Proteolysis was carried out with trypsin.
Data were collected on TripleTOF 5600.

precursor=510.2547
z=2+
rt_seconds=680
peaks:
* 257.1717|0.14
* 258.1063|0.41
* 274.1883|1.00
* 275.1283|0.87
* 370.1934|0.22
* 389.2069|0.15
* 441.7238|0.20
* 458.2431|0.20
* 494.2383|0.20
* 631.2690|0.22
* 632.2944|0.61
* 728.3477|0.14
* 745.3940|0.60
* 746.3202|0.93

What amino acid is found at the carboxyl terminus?
Arginine, i.e. R.

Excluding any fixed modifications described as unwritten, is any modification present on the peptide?
None to report.

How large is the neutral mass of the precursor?
It is 1018.495 Da, since (m/z − 1.00728) × 2 gives that value.

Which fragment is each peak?
y2 274.1883, y3 389.2069, y5 632.2944, y6 745.3940, y7²⁺ 441.7238, b2 275.1283, b6 746.3202, y6-NH3 728.3477, b3-H2O 370.1934, HLQD internal 494.2383

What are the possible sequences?
1. HHLQDDVR	99%